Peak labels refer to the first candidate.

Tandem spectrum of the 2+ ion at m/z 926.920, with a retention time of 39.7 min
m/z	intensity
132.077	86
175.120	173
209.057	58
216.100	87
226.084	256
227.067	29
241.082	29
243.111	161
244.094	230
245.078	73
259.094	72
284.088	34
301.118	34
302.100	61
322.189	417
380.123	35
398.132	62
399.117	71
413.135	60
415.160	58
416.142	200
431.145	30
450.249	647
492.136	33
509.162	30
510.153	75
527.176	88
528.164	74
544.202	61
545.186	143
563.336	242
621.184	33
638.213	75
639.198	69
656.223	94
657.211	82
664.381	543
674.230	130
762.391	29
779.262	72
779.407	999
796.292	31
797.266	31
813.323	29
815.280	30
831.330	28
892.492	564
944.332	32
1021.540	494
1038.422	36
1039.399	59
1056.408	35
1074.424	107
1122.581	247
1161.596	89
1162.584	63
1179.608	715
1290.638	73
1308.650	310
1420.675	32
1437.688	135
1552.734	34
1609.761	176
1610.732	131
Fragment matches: y1 (175.12); y2 (322.19); y3 (450.25); y4 (563.34); y5 (664.38); y6 (779.41); y7 (892.49); y8 (1021.54); y9 (1122.58); y10 (1179.61); y11 (1308.65); y12 (1437.69); y13 (1552.73); b2 (244.09); b3 (301.12); b4 (416.14); b5 (545.19); b6 (674.23); b10 (1074.42); y6-NH3 (762.39); y10-H2O (1161.60); y10-NH3 (1162.58); y11-H2O (1290.64); y12-NH3 (1420.68); b2-H2O (226.08); b2-NH3 (227.07); b3-NH3 (284.09); b4-H2O (398.13); b4-NH3 (399.12); b5-H2O (527.18); b5-NH3 (528.16); b6-H2O (656.22); b6-NH3 (657.21); b8-NH3 (815.28); b10-H2O (1056.41); a2 (216.10); internal EE-H2O (241.08); internal DE (245.08); internal EE (259.09); internal Q[+0.9840]GD (302.10); internal Q[+0.9840]GDE (431.15)
Peptide: NQ[+0.9840]GDEEGTEIDTLQFR
Confidence in the match: 0.70
Lower-ranked matches: N[+0.9840]QGDEEGTEIDTLQFR [0.30]
The fragments leave the site open.
From protein: DNA-directed RNA polymerases I and III subunit RPAC1 (POLR1C, O15160) | Measured neutral mass: 1851.825 Da

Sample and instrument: This sample is of Homo sapiens origin. Enzyme used for proteolysis: trypsin. Precursors were fragmented using HCD.